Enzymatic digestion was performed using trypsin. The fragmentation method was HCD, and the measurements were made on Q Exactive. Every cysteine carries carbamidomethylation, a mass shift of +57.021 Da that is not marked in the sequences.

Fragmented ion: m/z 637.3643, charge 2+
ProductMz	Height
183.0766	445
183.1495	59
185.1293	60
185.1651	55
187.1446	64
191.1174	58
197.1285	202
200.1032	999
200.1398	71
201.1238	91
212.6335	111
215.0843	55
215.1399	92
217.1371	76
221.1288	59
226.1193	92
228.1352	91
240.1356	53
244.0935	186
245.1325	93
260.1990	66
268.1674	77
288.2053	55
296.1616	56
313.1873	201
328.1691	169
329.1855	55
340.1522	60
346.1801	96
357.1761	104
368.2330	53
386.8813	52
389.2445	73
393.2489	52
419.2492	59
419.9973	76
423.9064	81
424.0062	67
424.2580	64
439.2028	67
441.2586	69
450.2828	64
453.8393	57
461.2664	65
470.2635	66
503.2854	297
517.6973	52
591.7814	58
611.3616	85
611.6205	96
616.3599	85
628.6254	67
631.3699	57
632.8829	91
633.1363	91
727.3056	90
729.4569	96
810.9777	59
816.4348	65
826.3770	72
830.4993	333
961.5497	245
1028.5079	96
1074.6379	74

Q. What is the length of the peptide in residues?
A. Residues: 11.

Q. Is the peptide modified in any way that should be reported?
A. No.

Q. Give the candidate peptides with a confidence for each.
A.
- AQIMTLLNELK - 99%

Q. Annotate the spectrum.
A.
* 183.0766 = b2-NH3
* 187.1446 = int(TL-CO)
* 197.1285 = int(TL-H2O)
* 200.1032 = b2
* 200.1398 = int(LN-CO)
* 215.1399 = int(TL)
* 217.1371 = int(IM-CO)
* 228.1352 = int(LN)
* 244.0935 = int(NE)
* 245.1325 = int(IM)
* 260.1990 = y2
* 296.1616 = b3-NH3
* 313.1873 = b3
* 328.1691 = int(IMT-H2O)
* 346.1801 = int(IMT)
* 389.2445 = y3
* 470.2635 = int(LLNE)
* 503.2854 = y4
* 616.3599 = y5
* 729.4569 = y6
* 830.4993 = y7
* 961.5497 = y8
* 1074.6379 = y9

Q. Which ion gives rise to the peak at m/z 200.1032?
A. That's b2 at m/z 200.1032, in other words the first 2 residues (AQ), charge 1+.

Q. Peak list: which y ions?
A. y2, y3, y4, y5, y6, y7, y8 and y9.

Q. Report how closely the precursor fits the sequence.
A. Theoretical m/z 637.3629; mass error +2.3 ppm.